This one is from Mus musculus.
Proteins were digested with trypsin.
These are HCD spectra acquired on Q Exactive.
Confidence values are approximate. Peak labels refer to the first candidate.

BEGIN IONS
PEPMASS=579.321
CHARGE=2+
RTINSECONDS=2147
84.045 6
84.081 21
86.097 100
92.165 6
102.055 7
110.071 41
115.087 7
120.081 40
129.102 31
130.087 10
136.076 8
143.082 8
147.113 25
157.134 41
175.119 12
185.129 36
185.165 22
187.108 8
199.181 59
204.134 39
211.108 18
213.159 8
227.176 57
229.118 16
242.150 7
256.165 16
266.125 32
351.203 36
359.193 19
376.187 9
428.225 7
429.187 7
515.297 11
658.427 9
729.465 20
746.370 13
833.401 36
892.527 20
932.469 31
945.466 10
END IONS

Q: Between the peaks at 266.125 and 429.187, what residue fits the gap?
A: Between the peaks lies a gap of 163.062, matching tyrosine (Y), for which the residue mass is 163.063.

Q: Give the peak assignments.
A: y_1 (175.119), y_6 (658.427), y_7 (729.465), y_8 (892.527), y_9++ (515.297), b_3 (266.125), b_4 (429.187), imm(L/I) (86.097), imm(H) (110.071), imm(Y) (136.076)

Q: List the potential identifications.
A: AGHYAASVIIR
Probability: 0.90

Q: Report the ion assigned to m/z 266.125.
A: m/z 266.125 is due to b_3, that is, the first 3 residues (AGH), charge 1+.